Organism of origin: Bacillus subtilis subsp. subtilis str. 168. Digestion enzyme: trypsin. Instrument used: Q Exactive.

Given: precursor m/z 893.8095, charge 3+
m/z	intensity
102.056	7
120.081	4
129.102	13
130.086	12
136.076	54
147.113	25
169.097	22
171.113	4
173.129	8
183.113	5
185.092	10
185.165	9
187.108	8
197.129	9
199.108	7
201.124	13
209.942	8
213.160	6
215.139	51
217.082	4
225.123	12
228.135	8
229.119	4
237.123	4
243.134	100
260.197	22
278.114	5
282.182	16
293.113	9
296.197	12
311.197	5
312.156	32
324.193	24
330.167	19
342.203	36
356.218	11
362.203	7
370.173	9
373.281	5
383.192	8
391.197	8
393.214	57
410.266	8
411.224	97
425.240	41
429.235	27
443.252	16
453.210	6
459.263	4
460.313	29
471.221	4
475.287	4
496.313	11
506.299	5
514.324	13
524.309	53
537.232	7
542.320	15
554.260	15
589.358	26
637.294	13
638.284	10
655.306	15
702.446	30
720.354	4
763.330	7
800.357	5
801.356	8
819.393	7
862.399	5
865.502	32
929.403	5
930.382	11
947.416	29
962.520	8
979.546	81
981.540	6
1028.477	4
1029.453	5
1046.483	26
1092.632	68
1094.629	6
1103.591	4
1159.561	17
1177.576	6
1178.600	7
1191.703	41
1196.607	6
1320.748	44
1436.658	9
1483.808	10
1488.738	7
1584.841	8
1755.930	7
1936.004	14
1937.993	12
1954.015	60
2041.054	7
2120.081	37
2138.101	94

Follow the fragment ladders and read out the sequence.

Converting the precursor at m/z 893.8095 (3+) to neutral mass gives 2678.407 Da.

y ions: C-terminus first, starting mass water plus a proton (19.018):
y1 147.113: +128.095 = K
y2 260.197: +113.084 = L/I
y3 373.281: +113.084 = L/I
y4 460.313: +87.032 = S
y5 589.358: +129.045 = E
y6 702.446: +113.088 = L/I
y7 865.502: +163.056 = Y
y8 979.546: +114.044 = N
y9 1092.632: +113.086 = L/I
y10 1191.703: +99.071 = V
y11 1320.748: +129.045 = E
y12 1483.808: +163.060 = Y
y13 1584.841: +101.033 = T
y ion 1954.015: +369.174 = an unresolved gap
y ion 2041.054: +87.039 = S
y ion 2138.101: +97.047 = P
How far from the last y ion to MH+? 541.31 = an unresolved gap

b series from the N-terminal end, starting value H+ (1.007):
b2 243.134: +242.127 = a gap consistent with E + L/I, or K + N
b3 342.203: +99.069 = V
b4 429.235: +87.032 = S
b5 542.320: +113.085 = L/I
b ion 1196.607: +654.287 = an unresolved gap

What the steps support is [242.127 Da]VSLPS[369.174 Da]TYEVLNYLESLLK; they leave the rest open. L = Leu or Ile.

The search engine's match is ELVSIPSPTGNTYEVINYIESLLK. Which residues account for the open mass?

EL weighs 242.127, for the gap of 242.127.
PTGN weighs 369.165, for the gap of 369.174.
Calculated mass 2678.405 Da; observed 2678.407 Da.

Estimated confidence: 0.99
Interpreted peaks: 102.056 -> a1; 129.102 -> y1-H2O; 130.086 -> y1-NH3; 136.076 -> immonium Y; 147.113 -> y1; 169.097 -> internal VS-H2O; 171.113 -> internal PT-CO; 173.129 -> internal SI-CO; 183.113 -> internal SI-H2O; 185.092 -> internal PS; 185.165 -> internal LV-CO; 187.108 -> internal VS; 199.108 -> internal PT; 201.124 -> internal SI; 213.160 -> internal LV; 215.139 -> a2; 217.082 -> internal ES; 225.123 -> b2-H2O; 228.135 -> internal IN; 229.119 -> internal EV; 243.134 -> b2; 260.197 -> y2; 278.114 -> internal NY; 293.113 -> internal YE; 312.156 -> internal IES-H2O; 324.193 -> b3-H2O; 330.167 -> internal IES; 342.203 -> b3; 370.173 -> internal PTGN; 373.281 -> y3; 383.192 -> internal PSPT; 391.197 -> internal INY; 411.224 -> b4-H2O; 429.235 -> b4; 443.252 -> internal IESL; 460.313 -> y4; 471.221 -> internal PTGNT; 514.324 -> a5; 524.309 -> b5-H2O; 542.320 -> b5; 554.260 -> internal PSPTGN; 589.358 -> y5; 702.446 -> y6; 865.502 -> y7; 962.520 -> y8-NH3; 979.546 -> y8; 1092.632 -> y9; 1178.600 -> b12-H2O; 1191.703 -> y10; 1196.607 -> b12; 1320.748 -> y11; 1483.808 -> y12; 1488.738 -> b14; 1584.841 -> y13; 1755.930 -> y15; 1936.004 -> y17-H2O; 1954.015 -> y17; 2041.054 -> y18; 2120.081 -> y19-H2O; 2138.101 -> y19